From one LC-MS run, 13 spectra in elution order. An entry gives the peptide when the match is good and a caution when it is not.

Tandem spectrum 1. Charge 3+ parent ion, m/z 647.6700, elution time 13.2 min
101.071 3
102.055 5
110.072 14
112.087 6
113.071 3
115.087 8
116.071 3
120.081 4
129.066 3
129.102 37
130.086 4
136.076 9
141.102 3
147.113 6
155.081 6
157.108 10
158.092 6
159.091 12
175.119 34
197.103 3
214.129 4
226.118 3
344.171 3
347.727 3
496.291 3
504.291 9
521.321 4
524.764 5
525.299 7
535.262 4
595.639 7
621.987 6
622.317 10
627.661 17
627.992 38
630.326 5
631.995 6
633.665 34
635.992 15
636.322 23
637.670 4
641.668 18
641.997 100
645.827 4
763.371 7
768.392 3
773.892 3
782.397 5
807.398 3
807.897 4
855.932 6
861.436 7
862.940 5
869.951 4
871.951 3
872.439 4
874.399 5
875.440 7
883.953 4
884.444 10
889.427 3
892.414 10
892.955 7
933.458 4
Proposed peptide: RGPPLRSEREEVSSWR (0.90)
Modified residues: none | Precursor mass error: -4.9 ppm | Order not fixed by the main ion series: P3-L5, R6-E8, E11-V12, S13-W15
Peaks accounted for:
175.12  y1
535.26  y4
763.37  y6
892.41  y7
524.76  y8++
892.96  y15++
595.64  y15+++
214.13  b2
521.32  b5
525.30  b9++
883.95  b15++
157.11  y1-H2O
158.09  y1-NH3
344.17  y2-NH3
874.40  y7-H2O
807.40  y13-NH3++
855.93  y14-NH3++
884.44  y15-NH3++
197.10  b2-NH3
504.29  b5-NH3
645.83  b11-NH3++
782.40  b14-NH3++
875.44  b15-NH3++
641.67  precursor-H2O+++
642.00  precursor-NH3+++
155.08  internal GP
102.06  imm E
112.09  imm R-NH3
159.09  imm W
807.90  y13-NH3++ 13C

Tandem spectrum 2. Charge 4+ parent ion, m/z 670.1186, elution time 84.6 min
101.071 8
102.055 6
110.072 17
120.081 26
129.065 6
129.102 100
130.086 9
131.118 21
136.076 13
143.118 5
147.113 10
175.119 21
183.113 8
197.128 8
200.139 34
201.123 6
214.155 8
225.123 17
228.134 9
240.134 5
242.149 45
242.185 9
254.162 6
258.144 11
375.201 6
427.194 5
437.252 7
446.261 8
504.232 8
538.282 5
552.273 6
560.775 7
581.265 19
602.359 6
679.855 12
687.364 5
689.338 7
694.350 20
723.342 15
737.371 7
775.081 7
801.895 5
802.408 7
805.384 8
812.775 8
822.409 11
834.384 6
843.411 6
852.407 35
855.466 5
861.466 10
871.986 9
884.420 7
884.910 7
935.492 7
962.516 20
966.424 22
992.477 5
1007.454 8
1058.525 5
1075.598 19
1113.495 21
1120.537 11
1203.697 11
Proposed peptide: IQIPRPDDPSNQIKITGTKEGIEK (0.90)
Modified residues: none | Precursor mass error: +0.2 ppm | Order not fixed by the main ion series: P4-D8, P9-I13, G17-E20, G21-E23
Peaks accounted for:
147.11  y1
446.26  y4
861.47  y8
962.52  y9
1075.60  y10
1203.70  y11
602.36  y11++
871.99  y16++
775.08  y21+++
812.78  y22+++
855.47  y23+++
242.15  b2
935.49  b8
129.10  y1-H2O
130.09  y1-NH3
258.14  y2-H2O
225.12  b2-NH3
214.16  a2
427.19  internal PSNQ
581.27  internal PRPDD
101.07  imm Q
102.06  imm E

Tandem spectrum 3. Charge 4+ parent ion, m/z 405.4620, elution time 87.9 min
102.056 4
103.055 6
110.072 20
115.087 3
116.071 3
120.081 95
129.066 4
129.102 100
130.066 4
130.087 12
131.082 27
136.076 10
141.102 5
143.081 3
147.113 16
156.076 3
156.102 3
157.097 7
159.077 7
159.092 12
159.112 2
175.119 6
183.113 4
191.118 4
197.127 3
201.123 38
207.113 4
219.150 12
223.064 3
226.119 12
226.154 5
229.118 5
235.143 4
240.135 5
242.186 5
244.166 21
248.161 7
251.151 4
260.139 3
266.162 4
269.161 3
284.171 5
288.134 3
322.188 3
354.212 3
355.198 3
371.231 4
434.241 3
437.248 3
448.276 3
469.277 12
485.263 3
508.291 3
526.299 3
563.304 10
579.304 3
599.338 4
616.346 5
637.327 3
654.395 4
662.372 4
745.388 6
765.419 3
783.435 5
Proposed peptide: GVSAFSTWEKELHK (0.99)
Modified residues: none | Precursor mass error: +2.3 ppm | Order not fixed by the main ion series: G1-V2, S3-F5, S6-T7, E11-L12
Peaks accounted for:
147.11  y1
284.17  y2
526.30  y4
654.40  y5
783.44  y6
485.26  y7++
579.30  y9++
157.10  b2
130.09  y1-NH3
266.16  y2-H2O
508.29  y4-H2O
765.42  y6-H2O
226.12  b3-H2O
129.10  a2
131.08  internal SA-CO
159.08  internal SA
251.15  internal LH
260.14  internal TW-CO
288.13  internal TW
371.23  internal KEL
102.06  imm E
110.07  imm H
120.08  imm F
159.09  imm W

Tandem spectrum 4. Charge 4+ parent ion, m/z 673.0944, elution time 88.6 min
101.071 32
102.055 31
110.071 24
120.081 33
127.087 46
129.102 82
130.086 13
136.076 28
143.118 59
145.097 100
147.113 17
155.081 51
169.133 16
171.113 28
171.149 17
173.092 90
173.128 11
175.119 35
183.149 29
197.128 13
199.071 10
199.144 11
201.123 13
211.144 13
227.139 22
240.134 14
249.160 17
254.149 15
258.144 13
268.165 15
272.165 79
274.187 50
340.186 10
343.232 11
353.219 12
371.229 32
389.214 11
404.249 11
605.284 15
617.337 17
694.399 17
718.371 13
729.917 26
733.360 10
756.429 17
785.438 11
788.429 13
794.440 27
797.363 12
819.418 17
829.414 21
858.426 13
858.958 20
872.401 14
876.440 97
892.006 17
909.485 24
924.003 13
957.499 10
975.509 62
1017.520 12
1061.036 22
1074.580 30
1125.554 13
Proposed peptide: TAGPLESSETEEASQLKERLEKEK (0.99)
Modified residues: none | Precursor mass error: +1.2 ppm | Order not fixed by the main ion series: T1-A2, G3-L5, S8-E9, S14-E18, R19-E21, K22-E23
Peaks accounted for:
147.11  y1
404.25  y3
268.17  y6+++
694.40  y11++
729.92  y12++
794.44  y13++
858.96  y14++
909.49  y15++
1017.52  y17++
1061.04  y18++
1125.55  y19++
173.09  b2
872.40  b9
129.10  y1-H2O
130.09  y1-NH3
258.14  y2-H2O
155.08  b2-H2O
145.10  a2
340.19  internal PLE
353.22  internal LKE-H2O
371.23  internal LKE
101.07  imm Q
102.06  imm E

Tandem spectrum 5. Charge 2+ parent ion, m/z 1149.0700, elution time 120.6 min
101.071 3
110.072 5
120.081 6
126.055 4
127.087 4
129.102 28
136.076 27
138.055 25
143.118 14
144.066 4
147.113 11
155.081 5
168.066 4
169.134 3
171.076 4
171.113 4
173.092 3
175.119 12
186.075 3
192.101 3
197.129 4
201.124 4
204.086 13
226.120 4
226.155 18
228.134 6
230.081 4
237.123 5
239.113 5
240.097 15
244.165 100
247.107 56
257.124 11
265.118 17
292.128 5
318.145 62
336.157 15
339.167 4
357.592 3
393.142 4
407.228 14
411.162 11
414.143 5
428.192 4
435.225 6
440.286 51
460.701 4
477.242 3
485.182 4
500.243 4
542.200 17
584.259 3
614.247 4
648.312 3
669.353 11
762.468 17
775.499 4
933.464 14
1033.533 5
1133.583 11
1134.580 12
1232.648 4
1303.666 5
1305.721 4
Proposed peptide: YTAVQQGNMAVTVTYGGDPVPK as its M+1 isotope (0.90)
Modified residues: none | Order not fixed by the main ion series: Y1-T2, Q5-A10, T12-V13, T14-Y15, G16-D18, P19-V20
Peaks accounted for:
147.11  y1
244.17  y2
440.29  y4
669.35  y7
933.46  y9
1133.58  y11
1232.65  y12
265.12  b2
336.16  b3
435.23  b4
129.10  y1-H2O
226.16  y2-H2O
247.11  b2-H2O
318.15  b3-H2O
237.12  a2
407.23  a4
143.12  internal AV-CO
155.08  internal TA-H2O
169.13  internal PV-CO
171.11  internal AV
173.09  internal TA
197.13  internal PV
201.12  internal VT
228.13  internal VQ
257.12  internal QQ
393.14  internal YGGD
101.07  imm Q
136.08  imm Y
1134.58  y11 13C

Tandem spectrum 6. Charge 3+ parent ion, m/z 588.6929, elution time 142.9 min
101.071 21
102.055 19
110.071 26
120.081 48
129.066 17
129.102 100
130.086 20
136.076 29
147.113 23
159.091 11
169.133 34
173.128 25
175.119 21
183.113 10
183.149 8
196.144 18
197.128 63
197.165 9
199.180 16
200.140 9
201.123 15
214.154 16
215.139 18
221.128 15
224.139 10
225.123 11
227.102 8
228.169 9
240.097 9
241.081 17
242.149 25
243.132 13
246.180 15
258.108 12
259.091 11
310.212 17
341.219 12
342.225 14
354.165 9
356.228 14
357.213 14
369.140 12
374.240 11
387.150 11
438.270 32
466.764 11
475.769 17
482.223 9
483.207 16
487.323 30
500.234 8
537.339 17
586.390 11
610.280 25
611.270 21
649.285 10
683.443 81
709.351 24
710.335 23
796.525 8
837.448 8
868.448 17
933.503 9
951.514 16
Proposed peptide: QLEEQVKLIPVLQVK (0.99)
Modified residues: none | Precursor mass error: +0.7 ppm | Order not fixed by the main ion series: Q1-L2, Q5-L8
Peaks accounted for:
147.11  y1
246.18  y2
374.24  y3
487.32  y4
586.39  y5
683.44  y6
342.23  y6++
796.53  y7
242.15  b2
500.23  b4
129.10  y1-H2O
130.09  y1-NH3
228.17  y2-H2O
356.23  y3-H2O
357.21  y3-NH3
224.14  b2-H2O
225.12  b2-NH3
354.17  b3-NH3
482.22  b4-H2O
483.21  b4-NH3
610.28  b5-H2O
611.27  b5-NH3
709.35  b6-H2O
710.34  b6-NH3
837.45  b7-H2O
951.51  b8-NH3
475.77  b8-H2O++
101.07  a1
214.15  a2
310.21  internal IPV
341.22  internal VLQ
369.14  internal EEQ-H2O
387.15  internal EEQ
438.27  internal PVLQ
537.34  internal PVLQV
102.06  imm E

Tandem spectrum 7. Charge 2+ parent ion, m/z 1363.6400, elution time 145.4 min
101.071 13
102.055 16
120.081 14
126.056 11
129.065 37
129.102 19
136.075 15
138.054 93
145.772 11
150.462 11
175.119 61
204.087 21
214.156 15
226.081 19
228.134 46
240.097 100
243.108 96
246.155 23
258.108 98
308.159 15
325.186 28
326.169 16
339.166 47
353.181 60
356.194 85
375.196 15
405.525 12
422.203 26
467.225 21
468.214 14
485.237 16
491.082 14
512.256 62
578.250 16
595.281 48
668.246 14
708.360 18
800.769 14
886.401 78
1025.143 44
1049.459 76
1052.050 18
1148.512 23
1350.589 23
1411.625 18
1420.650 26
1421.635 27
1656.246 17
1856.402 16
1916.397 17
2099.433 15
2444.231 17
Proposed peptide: EQINQLTSYIDASNVYGSTEHEAR as its M+1 isotope (0.70); alternatively EQINQLTSYIDASN[Deamidated]VYGSTEHEAR (0.20)
Either deamidation, or the instrument picked a heavier isotope.
Peaks accounted for, assuming the first:
175.12  y1
246.16  y2
375.20  y3
512.26  y4
886.40  y8
1049.46  y9
1420.65  y13
258.11  b2
485.24  b4
240.10  b2-H2O
353.18  b3-H2O
467.23  b4-H2O
468.21  b4-NH3
595.28  b5-H2O
708.36  b6-H2O
102.06  a1
228.13  internal IN
243.11  internal NQ
356.19  internal QIN
101.07  imm Q
136.08  imm Y

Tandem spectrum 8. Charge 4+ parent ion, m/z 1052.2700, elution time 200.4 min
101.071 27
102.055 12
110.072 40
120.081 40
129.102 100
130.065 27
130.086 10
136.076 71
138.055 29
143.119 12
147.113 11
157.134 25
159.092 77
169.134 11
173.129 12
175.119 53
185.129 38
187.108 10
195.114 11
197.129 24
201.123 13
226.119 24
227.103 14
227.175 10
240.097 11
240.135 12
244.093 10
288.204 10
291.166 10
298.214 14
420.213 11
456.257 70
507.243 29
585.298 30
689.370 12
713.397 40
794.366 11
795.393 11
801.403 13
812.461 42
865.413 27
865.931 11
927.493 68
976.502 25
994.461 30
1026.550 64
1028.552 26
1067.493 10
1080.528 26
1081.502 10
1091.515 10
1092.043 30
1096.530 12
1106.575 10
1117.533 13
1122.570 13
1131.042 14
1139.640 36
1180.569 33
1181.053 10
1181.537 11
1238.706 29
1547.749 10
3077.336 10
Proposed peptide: LAILDQELEHKEQEAWEEATSEDSSVVIVDVKEPSPR (0.90)
Modified residues: none | Precursor mass error: -3.4 ppm | Order not fixed by the main ion series: L1-A2, L4-E18, A19-V26, P34-P36
Peaks accounted for:
175.12  y1
456.26  y4
585.30  y5
713.40  y6
812.46  y7
927.49  y8
1026.55  y9
1139.64  y10
1238.71  y11
185.13  b2
298.21  b3
1096.53  b18++
865.93  b15-NH3++
157.13  a2
187.11  internal SV
227.10  internal EP
227.18  internal IL
244.09  internal DQ
101.07  imm Q
102.06  imm E
110.07  imm H
159.09  imm W

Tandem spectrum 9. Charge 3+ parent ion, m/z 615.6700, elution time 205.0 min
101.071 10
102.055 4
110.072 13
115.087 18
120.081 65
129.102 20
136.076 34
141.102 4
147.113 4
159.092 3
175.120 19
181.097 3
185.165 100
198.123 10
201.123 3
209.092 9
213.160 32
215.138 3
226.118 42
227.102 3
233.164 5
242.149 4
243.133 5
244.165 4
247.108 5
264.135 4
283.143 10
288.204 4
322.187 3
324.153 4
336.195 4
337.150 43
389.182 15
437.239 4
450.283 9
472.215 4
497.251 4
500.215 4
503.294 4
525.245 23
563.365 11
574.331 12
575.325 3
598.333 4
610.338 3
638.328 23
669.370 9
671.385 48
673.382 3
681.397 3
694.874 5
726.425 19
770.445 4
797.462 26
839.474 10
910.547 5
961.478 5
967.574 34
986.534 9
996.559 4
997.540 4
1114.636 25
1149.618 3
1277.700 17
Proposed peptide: VIEPQ[Deamidated]YFGLAYLFRK (0.95)
Modified residues: deamidation on Q5 | Precursor mass error: +0.5 ppm | Order not fixed by the main ion series: V1-I2, E3-Q5, F13-R14
Peaks accounted for:
147.11  y1
450.28  y3
563.37  y4
726.43  y5
797.46  y6
910.55  y7
967.57  y8
1114.64  y9
1277.70  y10
213.16  b2
129.10  y1-H2O
185.17  a2
209.09  internal EP-H2O
215.14  internal IE-CO
227.10  internal EP
242.15  internal GLA
243.13  internal IE
102.06  imm E
120.08  imm F
136.08  imm Y

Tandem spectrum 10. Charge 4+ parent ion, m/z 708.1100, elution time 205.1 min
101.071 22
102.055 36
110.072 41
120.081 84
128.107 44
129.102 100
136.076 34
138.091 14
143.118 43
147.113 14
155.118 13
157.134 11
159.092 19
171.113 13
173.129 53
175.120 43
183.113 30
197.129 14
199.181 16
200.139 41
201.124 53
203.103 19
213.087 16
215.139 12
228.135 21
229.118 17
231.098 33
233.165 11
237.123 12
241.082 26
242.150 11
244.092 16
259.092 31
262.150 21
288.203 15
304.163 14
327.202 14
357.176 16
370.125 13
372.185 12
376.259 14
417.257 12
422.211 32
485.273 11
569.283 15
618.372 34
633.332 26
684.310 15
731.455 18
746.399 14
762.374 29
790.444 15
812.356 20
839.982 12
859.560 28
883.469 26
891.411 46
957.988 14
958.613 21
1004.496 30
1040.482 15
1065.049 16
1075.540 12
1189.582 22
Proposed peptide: VTEEEIN[Deamidated]VLKQDLQNALEESERNK (0.55); alternatively VTEEEINVLKQDLQ[Deamidated]NALEESERNK (0.15); alternatively VTEEEINVLKQ[Deamidated]DLQNALEESERNK (0.10); alternatively VTEEEINVLKQDLQNALEESERNK as its M+1 isotope (0.05)
Peaks accounted for, assuming the first:
147.11  y1
417.26  y3
633.33  y5
762.37  y6
891.41  y7
1004.50  y8
1075.54  y9
1189.58  y10
1065.05  y18++
201.12  b2
129.10  y1-H2O
183.11  b2-H2O
173.13  a2
357.18  internal QDL
372.19  internal KQD
485.27  internal LKQD
101.07  imm Q
102.06  imm E

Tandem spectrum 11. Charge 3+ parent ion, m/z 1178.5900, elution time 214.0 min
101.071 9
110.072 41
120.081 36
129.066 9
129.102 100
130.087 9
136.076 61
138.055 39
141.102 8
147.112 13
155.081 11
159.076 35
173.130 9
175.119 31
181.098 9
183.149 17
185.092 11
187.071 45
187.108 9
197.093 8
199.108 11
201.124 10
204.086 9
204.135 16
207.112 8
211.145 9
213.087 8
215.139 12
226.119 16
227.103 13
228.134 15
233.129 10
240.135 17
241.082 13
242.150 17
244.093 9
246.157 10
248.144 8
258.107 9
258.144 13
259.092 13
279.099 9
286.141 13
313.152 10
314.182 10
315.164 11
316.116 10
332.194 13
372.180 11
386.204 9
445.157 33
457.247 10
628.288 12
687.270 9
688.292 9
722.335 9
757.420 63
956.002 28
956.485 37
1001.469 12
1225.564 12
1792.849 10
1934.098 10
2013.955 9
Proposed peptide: DAEELEKWIQEKLQIASDENYKDPTNLQGK as its M+1 isotope (0.90)
Modified residues: none | Order not fixed by the main ion series: D1-A2, L5-E6, K7-W8, I9-Q14, I15-D23, P24-L27
Peaks accounted for:
147.11  y1
204.14  y2
332.19  y3
757.42  y7
1792.85  y16
187.07  b2
316.12  b3
445.16  b4
687.27  b6
1001.47  b8
129.10  y1-H2O
130.09  y1-NH3
187.11  y2-NH3
314.18  y3-H2O
315.16  y3-NH3
1225.56  b10-NH3
159.08  a2
313.15  internal PTN
386.20  internal QEK
101.07  imm Q
136.08  imm Y

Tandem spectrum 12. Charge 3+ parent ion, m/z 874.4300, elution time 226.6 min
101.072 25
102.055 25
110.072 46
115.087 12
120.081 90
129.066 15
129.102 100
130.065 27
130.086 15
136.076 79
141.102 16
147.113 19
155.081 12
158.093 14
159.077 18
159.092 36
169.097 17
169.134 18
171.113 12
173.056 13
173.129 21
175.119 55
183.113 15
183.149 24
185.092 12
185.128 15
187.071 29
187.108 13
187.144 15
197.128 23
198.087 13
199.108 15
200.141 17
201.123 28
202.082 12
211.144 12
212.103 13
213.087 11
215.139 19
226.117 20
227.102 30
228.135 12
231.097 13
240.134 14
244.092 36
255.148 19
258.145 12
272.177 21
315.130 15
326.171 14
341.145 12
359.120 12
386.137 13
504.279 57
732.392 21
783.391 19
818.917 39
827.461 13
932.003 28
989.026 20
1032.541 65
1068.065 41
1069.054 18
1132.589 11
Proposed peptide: GDADQASNILASFGLSARDLDELSR (0.99)
Modified residues: none | Precursor mass error: -1.8 ppm | Order not fixed by the main ion series: G1-D2, A11-D19, L20-D21, E22-S24
Peaks accounted for:
175.12  y1
504.28  y4
732.39  y6
818.92  y15++
932.00  y17++
989.03  y18++
1032.54  y19++
1068.07  y20++
173.06  b2
244.09  b3
359.12  b4
158.09  y1-NH3
240.13  internal GLS-H2O
258.15  internal GLS
315.13  internal ADQ
101.07  imm Q
102.06  imm E
120.08  imm F

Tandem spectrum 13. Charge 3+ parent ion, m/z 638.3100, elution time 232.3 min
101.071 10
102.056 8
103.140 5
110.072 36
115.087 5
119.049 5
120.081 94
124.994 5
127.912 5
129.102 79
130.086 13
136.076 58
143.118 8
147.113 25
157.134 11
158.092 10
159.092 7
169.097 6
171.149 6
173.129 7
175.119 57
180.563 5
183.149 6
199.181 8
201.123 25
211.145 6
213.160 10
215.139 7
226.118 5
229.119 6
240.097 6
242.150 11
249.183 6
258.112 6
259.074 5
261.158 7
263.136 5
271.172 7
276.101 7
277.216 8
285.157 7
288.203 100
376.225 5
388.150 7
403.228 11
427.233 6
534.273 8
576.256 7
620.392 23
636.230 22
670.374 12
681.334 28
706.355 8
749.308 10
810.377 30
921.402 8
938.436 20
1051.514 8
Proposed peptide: M[Oxidation]QSSADLIIQEFMDLR (0.99)
Modified residues: oxidation on M1 | Precursor mass error: +0.6 ppm | Order not fixed by the main ion series: M1-Q2, S3-D6
Peaks accounted for:
175.12  y1
288.20  y2
403.23  y3
534.27  y4
681.33  y5
810.38  y6
938.44  y7
1051.51  y8
276.10  b2
636.23  b6
749.31  b7
158.09  y1-NH3
271.17  y2-NH3
921.40  y7-NH3
259.07  b2-NH3
201.12  internal DL-CO
229.12  internal DL
242.15  internal IQ
101.07  imm Q
102.06  imm E
120.08  imm F

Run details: The sample analysed here came from Homo sapiens. Sample conditions: material: fibroblast cells; treatment: interleukin 1-beta; extract: nuclear protein fraction; method: data-dependent LC-MS/MS, Q Exactive, label-free. The protease used was trypsin. Fragmentation method: HCD.